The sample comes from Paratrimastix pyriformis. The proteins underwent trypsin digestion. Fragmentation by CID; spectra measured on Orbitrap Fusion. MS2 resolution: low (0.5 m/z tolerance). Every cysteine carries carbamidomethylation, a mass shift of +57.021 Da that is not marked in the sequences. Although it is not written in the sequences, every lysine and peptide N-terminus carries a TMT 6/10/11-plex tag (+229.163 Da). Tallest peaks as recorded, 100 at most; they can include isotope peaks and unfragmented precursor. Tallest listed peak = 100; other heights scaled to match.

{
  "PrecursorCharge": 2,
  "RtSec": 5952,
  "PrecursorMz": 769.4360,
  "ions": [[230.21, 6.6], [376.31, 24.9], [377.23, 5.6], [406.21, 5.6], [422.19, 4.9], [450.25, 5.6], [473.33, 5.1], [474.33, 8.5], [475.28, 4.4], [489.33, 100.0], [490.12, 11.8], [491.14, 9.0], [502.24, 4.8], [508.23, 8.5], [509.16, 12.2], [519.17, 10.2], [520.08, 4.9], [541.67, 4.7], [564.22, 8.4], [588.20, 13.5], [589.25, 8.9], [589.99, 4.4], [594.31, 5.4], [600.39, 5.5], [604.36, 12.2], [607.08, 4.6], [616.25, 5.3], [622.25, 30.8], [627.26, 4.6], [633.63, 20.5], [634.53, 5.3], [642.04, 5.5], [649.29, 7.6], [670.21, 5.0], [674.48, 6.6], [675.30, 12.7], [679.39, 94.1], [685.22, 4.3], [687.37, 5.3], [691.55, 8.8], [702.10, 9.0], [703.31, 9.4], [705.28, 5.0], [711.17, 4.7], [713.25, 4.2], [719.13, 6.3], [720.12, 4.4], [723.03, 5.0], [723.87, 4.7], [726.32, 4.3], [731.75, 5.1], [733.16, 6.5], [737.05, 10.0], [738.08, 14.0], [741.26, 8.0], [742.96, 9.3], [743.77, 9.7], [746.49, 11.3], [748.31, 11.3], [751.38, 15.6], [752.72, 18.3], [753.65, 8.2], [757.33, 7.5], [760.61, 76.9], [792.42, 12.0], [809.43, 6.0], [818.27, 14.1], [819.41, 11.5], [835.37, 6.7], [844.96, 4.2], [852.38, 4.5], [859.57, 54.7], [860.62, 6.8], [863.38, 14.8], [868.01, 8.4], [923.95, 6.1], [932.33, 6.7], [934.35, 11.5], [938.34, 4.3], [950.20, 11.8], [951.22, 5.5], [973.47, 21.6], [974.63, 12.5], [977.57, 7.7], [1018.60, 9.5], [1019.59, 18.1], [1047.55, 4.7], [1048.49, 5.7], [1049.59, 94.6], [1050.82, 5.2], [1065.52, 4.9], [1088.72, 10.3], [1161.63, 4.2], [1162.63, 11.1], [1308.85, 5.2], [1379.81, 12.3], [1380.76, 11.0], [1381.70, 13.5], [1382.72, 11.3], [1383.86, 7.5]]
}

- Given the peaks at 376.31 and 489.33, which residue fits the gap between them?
  The gap comes to 113.02. The residue that fits is leucine or isoleucine (L/I), residue mass 113.08.

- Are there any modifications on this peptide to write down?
  No, there is none to report.

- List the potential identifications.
  GYNDLAADLK
Posterior probability: 99%

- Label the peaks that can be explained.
  y1	376.31
y1 iso1	377.23
a2	422.19
b2	450.25
y2	489.33
b3	564.22
y3	604.36
y4	675.30
b4	679.39
y5	746.49
precursor-H2O 2+	760.61
b5	792.42
y6	859.57
y6 iso1	860.62
b6	863.38
b7	934.35
y7	974.63
b8	1049.59
y8	1088.72
b9	1162.63

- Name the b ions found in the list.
  b2, b3, b4, b5, b6, b7, b8 and b9.

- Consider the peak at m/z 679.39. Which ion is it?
  That's b4 at m/z 679.39, in other words the first 4 residues (GYND), charge 1+.

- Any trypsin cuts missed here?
  The peptide contains none.